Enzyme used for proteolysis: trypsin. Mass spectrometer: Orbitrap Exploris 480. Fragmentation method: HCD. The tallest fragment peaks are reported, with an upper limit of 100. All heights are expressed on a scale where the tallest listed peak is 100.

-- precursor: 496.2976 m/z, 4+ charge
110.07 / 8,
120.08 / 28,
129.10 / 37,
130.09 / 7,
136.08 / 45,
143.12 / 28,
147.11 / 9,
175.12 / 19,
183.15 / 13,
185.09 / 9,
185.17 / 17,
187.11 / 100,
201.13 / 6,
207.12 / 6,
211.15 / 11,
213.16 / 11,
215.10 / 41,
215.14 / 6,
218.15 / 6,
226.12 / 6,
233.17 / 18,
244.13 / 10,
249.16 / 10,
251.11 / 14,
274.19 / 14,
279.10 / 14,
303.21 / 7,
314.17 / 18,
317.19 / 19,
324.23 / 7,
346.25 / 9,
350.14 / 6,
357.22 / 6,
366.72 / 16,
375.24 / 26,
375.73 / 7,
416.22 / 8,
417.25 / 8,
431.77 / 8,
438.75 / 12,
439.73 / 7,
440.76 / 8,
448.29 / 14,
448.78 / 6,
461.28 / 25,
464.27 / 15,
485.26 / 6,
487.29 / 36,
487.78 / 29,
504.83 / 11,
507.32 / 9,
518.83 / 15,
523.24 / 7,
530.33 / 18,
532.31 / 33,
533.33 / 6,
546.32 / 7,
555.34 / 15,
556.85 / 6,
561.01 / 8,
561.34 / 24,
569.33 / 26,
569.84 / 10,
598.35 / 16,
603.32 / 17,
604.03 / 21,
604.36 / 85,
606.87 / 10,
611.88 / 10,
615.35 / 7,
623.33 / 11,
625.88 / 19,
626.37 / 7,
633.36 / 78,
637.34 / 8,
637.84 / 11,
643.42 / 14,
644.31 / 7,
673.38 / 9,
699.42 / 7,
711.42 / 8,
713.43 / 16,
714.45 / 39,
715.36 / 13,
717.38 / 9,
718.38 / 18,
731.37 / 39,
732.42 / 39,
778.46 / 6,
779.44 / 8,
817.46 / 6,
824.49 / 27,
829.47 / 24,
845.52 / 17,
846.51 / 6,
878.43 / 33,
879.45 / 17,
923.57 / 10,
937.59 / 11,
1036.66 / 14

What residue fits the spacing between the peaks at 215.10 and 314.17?
A gap of 99.07 fits valine (V), residue mass 99.07.

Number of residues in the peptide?
Number of residues: 18.

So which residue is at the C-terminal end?
K (lysine).

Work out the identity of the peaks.
187.11 is a2+, 633.36 is y6+, 215.10 is b2+, 732.42 is y7+, 129.10 is y1-H2O+, 532.31 is y5+, 569.33 is b10++, 461.28 is y4+, 625.88 is b11++, 317.19 is y6++, 314.17 is b3+, 845.52 is y8+, 366.72 is y7++, 464.27 is b8++, 346.25 is y3+, 147.11 is y1+, 130.09 is y1-NH3+, 615.35 is y6-H2O+, 546.32 is b15+++, 324.23 is internal PLL, 778.46 is y14++, 201.13 is y2-NH3+, 218.15 is y2+

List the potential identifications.
DVVLKKEDPLLVTADKAK
Confidence: near certain, 99%
Probably co-isolated: YDAIINGVK [z=2] - 279.10 is b2+, 303.21 is y3+, 350.14 is b3+, 530.33 is y5+, 643.42 is y6+